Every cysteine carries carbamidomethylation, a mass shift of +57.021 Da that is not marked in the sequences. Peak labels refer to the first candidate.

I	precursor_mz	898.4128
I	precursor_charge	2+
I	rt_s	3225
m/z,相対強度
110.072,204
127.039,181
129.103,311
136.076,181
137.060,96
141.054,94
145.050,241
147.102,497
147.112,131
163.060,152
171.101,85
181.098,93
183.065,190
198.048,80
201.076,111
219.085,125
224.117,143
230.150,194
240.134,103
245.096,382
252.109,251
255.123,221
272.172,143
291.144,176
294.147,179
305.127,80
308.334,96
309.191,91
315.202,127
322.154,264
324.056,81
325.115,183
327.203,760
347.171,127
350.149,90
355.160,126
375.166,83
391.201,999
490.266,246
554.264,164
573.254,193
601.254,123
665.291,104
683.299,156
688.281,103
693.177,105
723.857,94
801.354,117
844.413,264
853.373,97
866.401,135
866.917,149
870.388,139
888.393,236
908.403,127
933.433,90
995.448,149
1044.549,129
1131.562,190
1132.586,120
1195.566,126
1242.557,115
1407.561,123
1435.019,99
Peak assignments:
147.112	y1+ +K
294.147	y2+ +M[+15.9949]
391.201	y3+ +P
554.264	y4+ +Y
683.299	y5+ +E
908.403	y7+ +PQ
995.448	y8+ +S
1195.566	y10+ +SL
350.149	b2+ +WY
601.254	b4+ +NH
688.281	b5+ +S
801.354	b6+ +L
888.393	b7+ +S
1242.557	b10+ +PQE
129.103	y1-H2O+
230.150	y2-CH4SO+
327.203	y3-CH4SO+
490.266	y4-CH4SO+
665.291	y5-H2O+
844.413	y7-CH4SO+
1131.562	y10-CH4SO+
870.388	b7-H2O+
322.154	a2+
573.254	a4+
355.160	int PQE
110.072	immonium H
136.076	immonium Y
Hits:
#1 WYNHSLSPQEYPM[+15.9949]K - very strong, 99%
Modified residues: oxidation on M13; Molecular formula: C82H114N20O24S; Calculated mass: 1794.8036 Da; Precursor error: +4.2 ppm; Matched intensity: 53%; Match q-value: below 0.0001; Measured neutral mass: 1794.811 Da; Residues the ladder does not order: W1-Y2, N3-H4, P8-Q9

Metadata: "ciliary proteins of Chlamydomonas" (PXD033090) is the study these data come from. The analysed material came from Chlamydomonas reinhardtii. Recorded for this sample: strain: 21gr (CC-1690, mt+); genotype: wild type; material: cilia. Proteolysis: trypsin. Which instrument and fragmentation? Q Exactive HF and HCD.